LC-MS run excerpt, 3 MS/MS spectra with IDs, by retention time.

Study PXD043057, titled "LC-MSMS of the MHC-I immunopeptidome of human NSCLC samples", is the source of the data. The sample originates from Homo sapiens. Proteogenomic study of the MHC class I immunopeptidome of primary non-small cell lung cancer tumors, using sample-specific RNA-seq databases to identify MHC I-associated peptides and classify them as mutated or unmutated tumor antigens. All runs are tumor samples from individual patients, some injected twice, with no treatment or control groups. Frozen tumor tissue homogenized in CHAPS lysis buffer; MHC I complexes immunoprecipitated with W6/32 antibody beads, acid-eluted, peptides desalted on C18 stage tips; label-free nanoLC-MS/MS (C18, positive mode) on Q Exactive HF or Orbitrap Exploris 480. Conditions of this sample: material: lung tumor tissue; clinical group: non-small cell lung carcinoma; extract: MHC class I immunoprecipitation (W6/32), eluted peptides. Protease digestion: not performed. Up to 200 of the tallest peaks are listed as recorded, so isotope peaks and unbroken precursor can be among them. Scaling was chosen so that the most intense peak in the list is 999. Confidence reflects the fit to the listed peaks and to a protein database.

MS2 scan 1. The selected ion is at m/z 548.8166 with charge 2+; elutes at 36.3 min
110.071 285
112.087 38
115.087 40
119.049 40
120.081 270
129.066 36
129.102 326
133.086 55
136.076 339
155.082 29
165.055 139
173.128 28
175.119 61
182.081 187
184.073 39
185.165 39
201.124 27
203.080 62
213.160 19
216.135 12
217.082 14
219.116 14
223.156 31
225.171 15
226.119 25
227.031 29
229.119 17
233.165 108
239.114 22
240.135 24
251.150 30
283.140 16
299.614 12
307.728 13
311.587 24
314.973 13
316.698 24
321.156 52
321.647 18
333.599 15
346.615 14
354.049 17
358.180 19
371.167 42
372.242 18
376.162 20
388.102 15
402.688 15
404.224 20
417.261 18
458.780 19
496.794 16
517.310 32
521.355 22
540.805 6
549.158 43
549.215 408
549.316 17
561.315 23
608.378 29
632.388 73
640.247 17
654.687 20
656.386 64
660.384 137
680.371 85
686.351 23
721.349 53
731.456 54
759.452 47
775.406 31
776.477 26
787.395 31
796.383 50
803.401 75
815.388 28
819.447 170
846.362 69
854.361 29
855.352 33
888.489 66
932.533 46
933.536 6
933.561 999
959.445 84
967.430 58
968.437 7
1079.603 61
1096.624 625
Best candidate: FIRGSVVRY
Estimated probability: 0.98
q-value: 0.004; Organism: Homo sapiens; Observed mass: 1095.619 Da; Order not shown by the fragments: F1-R3, G4-S5
Peak identities: y1 = 182.081, y6 = 680.371, b3 = 417.261, b5 = 561.315, b6 = 660.384, b7 = 759.452, y2-NH3 = 321.156, y7-NH3 = 819.447, y8-NH3 = 932.533, a2 = 233.165, a6 = 632.388, a7 = 731.456, precursor = 1096.624, R-NH3 immonium = 112.087, F immonium = 120.081, Y immonium = 136.076, y8-NH3 iso1 = 933.536

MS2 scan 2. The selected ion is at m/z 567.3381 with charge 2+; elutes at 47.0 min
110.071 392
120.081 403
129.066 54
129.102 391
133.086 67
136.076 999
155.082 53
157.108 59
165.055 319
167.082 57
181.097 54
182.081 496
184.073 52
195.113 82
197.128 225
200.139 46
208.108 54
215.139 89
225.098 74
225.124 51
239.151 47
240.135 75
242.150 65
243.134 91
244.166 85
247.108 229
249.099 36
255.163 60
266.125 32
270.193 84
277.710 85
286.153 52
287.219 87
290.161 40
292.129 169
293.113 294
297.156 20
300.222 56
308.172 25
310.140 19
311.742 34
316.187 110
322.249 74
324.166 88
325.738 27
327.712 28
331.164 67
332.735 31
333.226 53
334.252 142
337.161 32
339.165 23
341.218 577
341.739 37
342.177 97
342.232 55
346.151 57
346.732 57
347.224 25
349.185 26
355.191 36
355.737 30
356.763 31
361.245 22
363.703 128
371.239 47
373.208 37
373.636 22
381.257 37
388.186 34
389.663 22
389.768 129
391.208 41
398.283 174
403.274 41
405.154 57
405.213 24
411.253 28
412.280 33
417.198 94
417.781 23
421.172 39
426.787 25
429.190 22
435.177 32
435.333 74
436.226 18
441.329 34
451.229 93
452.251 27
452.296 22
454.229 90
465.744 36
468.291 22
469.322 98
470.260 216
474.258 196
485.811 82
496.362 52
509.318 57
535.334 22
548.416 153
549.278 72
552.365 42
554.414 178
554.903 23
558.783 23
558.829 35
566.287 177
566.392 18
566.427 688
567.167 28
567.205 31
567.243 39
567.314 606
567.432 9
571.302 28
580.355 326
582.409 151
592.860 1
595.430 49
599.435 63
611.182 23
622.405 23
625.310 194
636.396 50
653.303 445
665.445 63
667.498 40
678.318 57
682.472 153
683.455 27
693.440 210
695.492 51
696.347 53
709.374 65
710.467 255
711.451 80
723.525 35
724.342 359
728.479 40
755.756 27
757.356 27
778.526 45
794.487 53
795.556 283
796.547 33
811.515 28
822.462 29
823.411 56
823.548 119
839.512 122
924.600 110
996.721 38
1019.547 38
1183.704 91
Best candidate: RIKAIQLEY
Estimated probability: 0.99
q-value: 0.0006; Organism: Homo sapiens; Observed mass: 1132.662 Da; Order not shown by the fragments: R1-I2
Peak identities: y1 = 182.081, b2 = 270.193, b3 = 398.283, b4 = 469.322, b5 = 582.409, b6 = 710.467, b6(2+) = 355.737, b7 = 823.548, b7(2+) = 412.280, y2-H2O = 293.113, b3-NH3 = 381.257, b4-NH3 = 452.296, b6-NH3 = 693.440, b6-H2O(2+) = 346.732, b6-NH3(2+) = 347.224, b7-H2O(2+) = 403.274, b8-NH3(2+) = 468.291, a4 = 441.329, a5 = 554.414, a6 = 682.472, a7 = 795.556, precursor-NH3(2+) = 558.829, Y immonium = 136.076

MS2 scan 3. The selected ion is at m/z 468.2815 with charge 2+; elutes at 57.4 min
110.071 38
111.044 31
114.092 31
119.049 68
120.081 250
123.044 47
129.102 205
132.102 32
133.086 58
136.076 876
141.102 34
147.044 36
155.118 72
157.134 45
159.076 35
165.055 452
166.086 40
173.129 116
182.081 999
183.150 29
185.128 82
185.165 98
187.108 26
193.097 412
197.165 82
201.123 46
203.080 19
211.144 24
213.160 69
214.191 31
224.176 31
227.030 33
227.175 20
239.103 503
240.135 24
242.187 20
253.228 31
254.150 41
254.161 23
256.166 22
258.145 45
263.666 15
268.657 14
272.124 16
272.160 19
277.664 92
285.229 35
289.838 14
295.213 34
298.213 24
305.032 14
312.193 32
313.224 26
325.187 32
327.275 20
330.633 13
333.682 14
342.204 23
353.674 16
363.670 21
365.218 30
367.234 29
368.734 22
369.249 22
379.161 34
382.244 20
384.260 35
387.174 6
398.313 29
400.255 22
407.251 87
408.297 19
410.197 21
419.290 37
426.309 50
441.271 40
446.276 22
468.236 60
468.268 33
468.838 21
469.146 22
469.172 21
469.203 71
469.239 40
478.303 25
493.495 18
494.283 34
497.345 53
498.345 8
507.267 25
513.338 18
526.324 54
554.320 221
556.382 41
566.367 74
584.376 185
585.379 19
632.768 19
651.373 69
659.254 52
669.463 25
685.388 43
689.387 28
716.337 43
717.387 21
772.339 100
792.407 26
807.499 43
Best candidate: KLALASLGY
Estimated probability: 0.99
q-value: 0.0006; Organism: Homo sapiens; Observed mass: 934.548 Da; Order not shown by the fragments: K1-L2
Peak identities: y1 = 182.081, y2 = 239.103, b2 = 242.187, b3 = 313.224, b4 = 426.309, b5 = 497.345, b6 = 584.376, b2-H2O = 224.176, b3-H2O = 295.213, b4-H2O = 408.297, b6-H2O = 566.367, a2 = 214.191, a3 = 285.229, a4 = 398.313, a6 = 556.382, internal LA-CO = 157.134, internal AS = 159.076, internal SL-CO = 173.129, internal LA = 185.128, internal SL = 201.123, internal SLG-H2O = 240.135, internal LAS-H2O = 254.150, internal ALA = 256.166, internal SLG = 258.145, internal LAS = 272.160, internal LAL = 298.213, internal LALA = 369.249, Y immonium = 136.076, b5 iso1 = 498.345, b6 iso1 = 585.379